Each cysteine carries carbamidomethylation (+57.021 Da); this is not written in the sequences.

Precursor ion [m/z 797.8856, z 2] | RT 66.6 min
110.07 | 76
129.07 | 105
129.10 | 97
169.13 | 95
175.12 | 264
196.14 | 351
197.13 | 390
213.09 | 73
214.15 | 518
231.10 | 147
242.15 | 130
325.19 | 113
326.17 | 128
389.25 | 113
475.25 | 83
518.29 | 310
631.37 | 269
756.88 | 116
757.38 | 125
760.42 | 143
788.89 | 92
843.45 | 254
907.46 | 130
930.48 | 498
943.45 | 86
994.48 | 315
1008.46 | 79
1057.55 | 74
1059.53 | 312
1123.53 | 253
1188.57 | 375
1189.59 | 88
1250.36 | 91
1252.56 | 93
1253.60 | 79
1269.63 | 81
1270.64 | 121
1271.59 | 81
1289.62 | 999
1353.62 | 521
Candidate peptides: {"QITEESM(ox)EIETIR": "99%"}
Modified residues: oxidation on M7
Molecular formula: C65H111N17O27S
Calculated mass: 1593.7556 Da
Precursor mass error: +0.7 ppm
Backbone bonds with an ion: 10 of 12
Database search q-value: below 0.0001
Source protein: Uncharacterized protein (MEDL_55050, A0A8S3UAU5)
Protein's organism: Mytilus edulis
Observed mass: 1593.757 Da
Order taken from the database: Q1-I2, T11-I12
Peak labels:
110.07 | 76 (n/a)
129.07 | 105 (n/a)
129.10 | 97 (n/a)
169.13 | 95 (n/a)
175.12 | 264 (y(1))
196.14 | 351 (n/a)
197.13 | 390 (n/a)
213.09 | 73 (TE-H2O internal)
214.15 | 518 (a(2))
231.10 | 147 (TE internal)
242.15 | 130 (b(2))
325.19 | 113 (b(3)-H2O)
326.17 | 128 (b(3)-NH3)
389.25 | 113 (y(3))
475.25 | 83 (n/a)
518.29 | 310 (y(4))
631.37 | 269 (y(5))
756.88 | 116 (n/a)
757.38 | 125 (n/a)
760.42 | 143 (y(6))
788.89 | 92 (precursor-H2O²⁺)
843.45 | 254 (y(7)-CH4SO)
907.46 | 130 (y(7))
930.48 | 498 (y(8)-CH4SO)
943.45 | 86 (n/a)
994.48 | 315 (y(8))
1008.46 | 79 (n/a)
1057.55 | 74 (n/a)
1059.53 | 312 (y(9)-CH4SO)
1123.53 | 253 (y(9))
1188.57 | 375 (y(10)-CH4SO)
1189.59 | 88 (n/a)
1250.36 | 91 (n/a)
1252.56 | 93 (y(10))
1253.60 | 79 (n/a)
1269.63 | 81 (n/a)
1270.64 | 121 (n/a)
1271.59 | 81 (n/a)
1289.62 | 999 (y(11)-CH4SO)
1353.62 | 521 (y(11))

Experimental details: Source species: Mytilus edulis. Sample details: material: digestive gland mitochondria; extract: phosphoprotein enrichment; treatment: normoxic control. Protease for the digest: trypsin. Mass spectrometer: Q Exactive.